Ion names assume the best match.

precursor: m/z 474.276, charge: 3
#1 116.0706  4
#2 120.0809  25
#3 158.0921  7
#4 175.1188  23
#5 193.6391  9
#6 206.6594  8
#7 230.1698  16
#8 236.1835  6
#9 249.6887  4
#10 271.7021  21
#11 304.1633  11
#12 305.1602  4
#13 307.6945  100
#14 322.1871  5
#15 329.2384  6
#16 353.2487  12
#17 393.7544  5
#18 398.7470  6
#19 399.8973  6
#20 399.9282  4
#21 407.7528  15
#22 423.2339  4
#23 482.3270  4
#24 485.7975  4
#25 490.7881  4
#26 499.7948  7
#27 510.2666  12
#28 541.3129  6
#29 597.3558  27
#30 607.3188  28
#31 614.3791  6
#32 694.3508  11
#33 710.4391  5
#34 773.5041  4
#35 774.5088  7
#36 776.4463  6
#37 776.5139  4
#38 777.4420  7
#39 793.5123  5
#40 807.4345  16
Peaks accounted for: y1 (175.1188) | y2 (322.1871) | y3 (423.2339) | y4 (510.2666) | y5 (607.3188) | y5²⁺ (304.1633) | y6 (694.3508) | y7 (807.4345) | b1²⁺ (193.6391) | b3 (614.3791) | b3²⁺ (307.6945) | b5²⁺ (407.7528) | b7²⁺ (499.7948) | y1-NH3 (158.0921) | y2-NH3 (305.1602) | b2-NH3 (482.3270) | b3-NH3 (597.3558) | b4-NH3 (710.4391) | b5-H2O²⁺ (398.7470) | b7-H2O²⁺ (490.7881) | b8-H2O²⁺ (541.3129) | imm(F) (120.0809) | whole tag (230.1698)
Top candidate: (+229.16)-RIDISPSTFR (high, 99%)
PTMs: a TMT 6/10/11-plex tag on the N-terminus
Molecular formula: C60[13C]4H106N17[15N]O18
Calculated mass: 1419.8037 Da
Bond coverage: 8 of 9
Precursor neutral mass: 1419.806 Da
Order taken from the database: I2-D3

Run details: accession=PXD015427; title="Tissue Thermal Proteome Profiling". The sample material stems from Rattus norvegicus. Cleaved with trypsin. The peptide ions were fragmented by HCD; the mass spectrometer was Q Exactive.